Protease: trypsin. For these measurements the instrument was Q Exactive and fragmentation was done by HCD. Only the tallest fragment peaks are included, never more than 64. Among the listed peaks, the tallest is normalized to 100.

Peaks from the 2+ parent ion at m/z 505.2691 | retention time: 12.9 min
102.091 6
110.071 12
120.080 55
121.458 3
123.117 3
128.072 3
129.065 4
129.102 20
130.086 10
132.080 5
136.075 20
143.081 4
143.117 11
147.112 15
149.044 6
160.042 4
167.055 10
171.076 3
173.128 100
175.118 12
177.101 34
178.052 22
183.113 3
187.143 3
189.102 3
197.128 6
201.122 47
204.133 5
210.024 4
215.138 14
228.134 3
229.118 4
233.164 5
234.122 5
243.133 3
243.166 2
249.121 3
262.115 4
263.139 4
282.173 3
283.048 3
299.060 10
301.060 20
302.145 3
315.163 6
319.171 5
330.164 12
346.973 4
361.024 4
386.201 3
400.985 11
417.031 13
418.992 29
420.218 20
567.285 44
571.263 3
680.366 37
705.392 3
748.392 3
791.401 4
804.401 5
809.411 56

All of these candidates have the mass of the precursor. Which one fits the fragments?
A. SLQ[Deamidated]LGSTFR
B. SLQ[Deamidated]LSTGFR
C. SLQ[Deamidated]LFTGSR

The answer is C.

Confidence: confident
Identified fragments: 173.128: a2+; 809.411: y7+; 120.080: Imm-F; 201.122: b2+; 567.285: y5+; 680.366: y6+; 420.218: y4+; 215.138: LQ[Deamidated]-CO internal; 175.118: y1+; 330.164: b3+; 319.171: y3+; 791.401: y7-H2O+; 243.133: LQ[Deamidated] internal; 183.113: b2-H2O+; 249.121: FT internal; 302.145: y3-NH3+